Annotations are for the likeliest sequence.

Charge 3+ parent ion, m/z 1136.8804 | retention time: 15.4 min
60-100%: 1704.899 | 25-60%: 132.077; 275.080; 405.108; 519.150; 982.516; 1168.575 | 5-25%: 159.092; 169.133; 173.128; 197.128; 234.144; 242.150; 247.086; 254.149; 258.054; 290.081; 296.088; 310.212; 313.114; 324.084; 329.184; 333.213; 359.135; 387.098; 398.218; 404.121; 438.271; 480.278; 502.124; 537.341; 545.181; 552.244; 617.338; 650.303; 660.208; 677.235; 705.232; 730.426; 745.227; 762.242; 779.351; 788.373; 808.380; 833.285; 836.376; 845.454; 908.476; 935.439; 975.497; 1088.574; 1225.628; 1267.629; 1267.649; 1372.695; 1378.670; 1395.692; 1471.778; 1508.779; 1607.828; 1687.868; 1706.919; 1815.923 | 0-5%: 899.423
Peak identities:
m/z 234.144: y2
m/z 333.213: y3
m/z 480.278: y4
m/z 617.338: y5
m/z 730.426: y6
m/z 845.454: y7
m/z 982.516: y8
m/z 1168.575: y10
m/z 1267.649: y11
m/z 1395.692: y12
m/z 1508.779: y13
m/z 1607.828: y14
m/z 1704.899: y15
m/z 275.080: b2
m/z 404.121: b3
m/z 519.150: b4
m/z 705.232: b5
m/z 762.242: b6
m/z 833.285: b7
m/z 1378.670: y12-17
m/z 1687.868: y15-17
m/z 1815.923: y16-17
m/z 908.476: y16-17^2+
m/z 258.054: b2-17
m/z 387.098: b3-17
m/z 502.124: b4-17
m/z 745.227: b6-17
m/z 247.086: a2
m/z 677.235: a5
m/z 169.133: PV-28 internal
m/z 197.128: PV internal
m/z 242.150: LQ internal
m/z 290.081: C[Carbamidomethyl]E internal
m/z 310.212: PVL internal
m/z 359.135: DWG internal
m/z 398.218: LHF internal
m/z 405.108: C[Carbamidomethyl]ED internal
m/z 438.271: LQPV internal
m/z 537.341: PVLQV internal
m/z 159.092: Imm-W
Best candidate: NC[Carbamidomethyl]EDWGAGNSTLASLQPVLQVGEHDLHFVSK
Est. probability: 0.99
Formula: C148H226N42O49S
Theoretical neutral mass: 3407.6205 Da
Mass error: -0.3 ppm
Matched intensity: 74%
Precursor neutral mass: 3407.619 Da
Order not fixed by the main ion series: N1-C2, G8-Q16, G22-E23, S30-K31

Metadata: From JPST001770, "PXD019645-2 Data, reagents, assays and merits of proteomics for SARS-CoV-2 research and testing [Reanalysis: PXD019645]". The protease used was trypsin. The experiment used Orbitrap Fusion Lumos as its mass spectrometer.